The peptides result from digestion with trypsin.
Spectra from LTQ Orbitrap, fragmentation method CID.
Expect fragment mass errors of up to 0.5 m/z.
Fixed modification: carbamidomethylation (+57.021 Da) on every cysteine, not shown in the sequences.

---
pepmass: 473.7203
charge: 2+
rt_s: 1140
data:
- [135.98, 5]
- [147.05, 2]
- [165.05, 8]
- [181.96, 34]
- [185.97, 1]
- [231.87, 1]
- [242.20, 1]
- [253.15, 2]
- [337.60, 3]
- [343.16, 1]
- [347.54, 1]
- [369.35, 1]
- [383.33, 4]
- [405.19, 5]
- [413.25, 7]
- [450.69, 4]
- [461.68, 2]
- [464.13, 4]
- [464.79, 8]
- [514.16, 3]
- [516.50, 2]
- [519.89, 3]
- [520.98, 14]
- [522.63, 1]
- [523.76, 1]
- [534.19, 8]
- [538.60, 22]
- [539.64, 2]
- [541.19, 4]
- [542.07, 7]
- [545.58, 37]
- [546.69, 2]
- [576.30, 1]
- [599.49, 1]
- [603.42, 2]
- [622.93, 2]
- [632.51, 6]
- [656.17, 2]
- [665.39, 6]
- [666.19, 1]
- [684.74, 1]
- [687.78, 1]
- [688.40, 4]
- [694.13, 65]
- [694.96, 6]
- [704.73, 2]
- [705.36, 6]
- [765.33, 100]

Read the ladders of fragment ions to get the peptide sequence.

The neutral mass of the precursor (m/z 473.7203, 2+) is 945.426 Da.

y ladder, starting at 19.018 for water plus a proton, read from the C-terminus:
y1 181.96: +162.94 = Y
y2 253.15: +71.19 = A
y3 413.25: +160.10 = C(+57.02)
y4 542.07: +128.82 = E
y5 705.36: +163.29 = Y
Beyond the last y ion, up to the whole peptide (MH+): 241.07 = a gap (could be K/Q + L/I, in either order)

Series: b; read from: N-terminus; start: a proton (1.007):
b? 405.19: +404.18 = an unassigned stretch
b? 534.19: +129.00 = E
b? 694.13: +159.94 = C(+57.02)
b? 765.33: +71.20 = A
Gap between the last b ion and the whole peptide (MH+, less water): 163.09 = Y

These singly charged ions give only part of the sequence: (241.07 Da)YECAY.

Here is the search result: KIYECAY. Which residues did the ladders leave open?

241.07 = KI (calculated 241.179)
Whole peptide: calculated 945.427 Da, measured 945.426.

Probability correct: 0.99
Fragment assignments:
y1: 181.96
y2: 253.15
y3: 413.25
y4: 542.07
y5: 705.36
b3: 405.19
b4: 534.19
b5: 694.13
b6: 765.33
y1-NH3: 165.05
p-H2O^2+: 464.79
imm. Y: 135.98
b5 isotope: 694.96